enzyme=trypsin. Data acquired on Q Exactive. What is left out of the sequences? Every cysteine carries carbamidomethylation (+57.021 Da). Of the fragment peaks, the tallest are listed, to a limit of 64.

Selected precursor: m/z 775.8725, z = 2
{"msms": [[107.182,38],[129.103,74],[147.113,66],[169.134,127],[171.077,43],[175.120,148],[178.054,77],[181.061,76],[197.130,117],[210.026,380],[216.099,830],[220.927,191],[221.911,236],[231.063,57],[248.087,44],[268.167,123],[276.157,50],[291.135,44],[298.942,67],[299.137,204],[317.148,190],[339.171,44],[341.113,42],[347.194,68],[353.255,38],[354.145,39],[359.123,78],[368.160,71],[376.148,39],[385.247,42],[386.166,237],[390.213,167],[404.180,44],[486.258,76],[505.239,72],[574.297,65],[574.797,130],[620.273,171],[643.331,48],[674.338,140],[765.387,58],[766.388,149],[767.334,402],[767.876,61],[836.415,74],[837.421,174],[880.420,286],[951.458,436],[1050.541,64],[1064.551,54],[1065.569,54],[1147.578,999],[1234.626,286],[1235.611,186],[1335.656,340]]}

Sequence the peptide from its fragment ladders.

Precursor record: m/z 775.8725 | charge 2+ | neutral mass 1549.730 Da.

For the y series, read from the C-terminus and start from water plus a proton (19.018):
y1 175.120: +156.102 = R
y3 390.213: +215.093 = maybe N + T, or Q + S; order not shown
y4 505.239: +115.026 = D
y5 620.273: +115.034 = D
y6 767.334: +147.061 = F
y7 880.420: +113.086 = L/I
y8 951.458: +71.038 = A
y9 1050.541: +99.083 = V
y10 1147.578: +97.037 = P
y11 1234.626: +87.048 = S
y12 1335.656: +101.030 = T
Intact peptide (MH+) less the final y ion: 215.08 = maybe N + T, or Q + S; order not shown

From a start of one proton (1.007), the b ions read from the N-terminal end:
b2 216.099: +215.092 = maybe N + T, or Q + S; order not shown
b3 317.148: +101.049 = T
b4 404.180: +87.032 = S

Putting the steps together: {215.092}TSPVALFDD{215.093}R. This is not a full sequence. L stands for leucine or isoleucine, which have the same mass.

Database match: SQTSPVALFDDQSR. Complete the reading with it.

215.092 = SQ (calculated 215.091)
215.093 = QS (calculated 215.091)
Calculated mass 1549.737 Da; observed 1549.730 Da.

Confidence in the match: 0.99
Matched peaks:
- 1147.58: y10
- 216.10: b2
- 951.46: y8
- 767.33: y6
- 1335.66: y12
- 880.42: y7
- 1234.63: y11
- 386.17: b4-H2O
- 299.14: b3-H2O
- 317.15: b3
- 620.27: y5
- 390.21: y3
- 175.12: y1
- 169.13: internal PV-CO
- 268.17: internal PVA
- 197.13: internal PV
- 359.12: internal DDQ
- 505.24: y4
- 574.30: y10(2+)
- 1050.54: y9
- 231.06: internal DD
- 404.18: b4